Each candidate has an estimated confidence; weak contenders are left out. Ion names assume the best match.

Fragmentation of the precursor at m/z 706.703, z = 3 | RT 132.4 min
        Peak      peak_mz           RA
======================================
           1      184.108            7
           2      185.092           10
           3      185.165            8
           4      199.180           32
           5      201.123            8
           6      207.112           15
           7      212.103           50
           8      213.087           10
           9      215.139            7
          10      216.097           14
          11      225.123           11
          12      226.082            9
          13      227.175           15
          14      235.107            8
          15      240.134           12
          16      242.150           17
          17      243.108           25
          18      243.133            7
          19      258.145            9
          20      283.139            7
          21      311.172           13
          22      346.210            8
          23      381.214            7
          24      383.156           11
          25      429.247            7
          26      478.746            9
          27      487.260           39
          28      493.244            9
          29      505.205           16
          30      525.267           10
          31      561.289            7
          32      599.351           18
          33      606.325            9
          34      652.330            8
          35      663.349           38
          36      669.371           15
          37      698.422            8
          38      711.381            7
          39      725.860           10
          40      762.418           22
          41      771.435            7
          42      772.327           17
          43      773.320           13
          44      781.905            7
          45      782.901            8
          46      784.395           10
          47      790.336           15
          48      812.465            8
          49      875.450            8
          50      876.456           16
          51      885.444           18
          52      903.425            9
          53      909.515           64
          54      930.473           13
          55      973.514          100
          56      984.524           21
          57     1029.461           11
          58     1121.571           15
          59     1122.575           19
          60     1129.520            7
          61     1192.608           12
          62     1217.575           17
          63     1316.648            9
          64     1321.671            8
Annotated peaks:
669.37  y(5)
784.40  y(6)
885.44  y(7)
1121.57  y(9)
561.29  y(9)++
1192.61  y(10)
781.91  y(13)++
242.15  b(2)
652.33  y(11)-NH3++
930.47  y(16)-NH3++
225.12  b(2)-NH3
1122.58  y(9) isotope
ID: LQQSVLEQAHVTDAFYIR, probability 0.90
Elemental formula: C95H148N26O29
Theoretical neutral mass: 2117.0906 Da
Intensity explained: 15%
Cleavages seen: 7 of 17
Protein match: Uncharacterized protein (CT2147, Q8KAK9)
Residues: 99-116
Order not shown by the fragments: L1-Q2, Q3-V5, L6-Q8, H10-V11, A14-R18

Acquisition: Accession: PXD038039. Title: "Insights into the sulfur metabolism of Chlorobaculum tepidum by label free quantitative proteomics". The specimen is from Chlorobaculum tepidum TLS. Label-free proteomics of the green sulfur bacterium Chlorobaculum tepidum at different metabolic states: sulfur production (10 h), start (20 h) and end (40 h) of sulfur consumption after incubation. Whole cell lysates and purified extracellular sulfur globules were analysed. Sample conditions: material: whole cell lysate; time: 20 hours post incubation. The digesting enzyme was trypsin. Which fragmentation method? HCD.